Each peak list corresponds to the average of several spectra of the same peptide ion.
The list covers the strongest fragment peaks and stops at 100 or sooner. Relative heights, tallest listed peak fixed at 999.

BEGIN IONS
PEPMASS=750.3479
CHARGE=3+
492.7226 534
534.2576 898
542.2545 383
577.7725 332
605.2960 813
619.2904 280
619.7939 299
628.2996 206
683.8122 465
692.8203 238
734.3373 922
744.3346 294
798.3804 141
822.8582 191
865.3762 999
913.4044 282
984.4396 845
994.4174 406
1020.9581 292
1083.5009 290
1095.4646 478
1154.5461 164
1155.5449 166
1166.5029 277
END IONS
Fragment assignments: 534.2576 is y(4), 605.2960 is y(5), 734.3373 is y(6), 865.3762 is y(7), 994.4174 is y(8), 1095.4646 is y(9), 1166.5029 is y(10), 798.3804 is b(8), 913.4044 is b(9), 984.4396 is b(10), 492.7226 is b(10)^2, 1083.5009 is b(11), 542.2545 is b(11)^2, 1154.5461 is b(12), 577.7725 is b(12)^2, 628.2996 is b(13)^2, 692.8203 is b(14)^2, 822.8582 is b(16)^2, 619.2904 is b(13)-18^2, 683.8122 is b(14)-18^2, 744.3346 is parent-18^3, 619.7939 is b(13)-18^2+i, 1155.5449 is b(12)+i
Peptide matches:
* AANHSGFLDAVATEMEAPFDR [99%]
Modifications: none; Bond coverage: 10 of 20; Order taken from the database: A1-L8, P18-R21

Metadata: The sample comes from Zea mays. Acquired with CID fragmentation.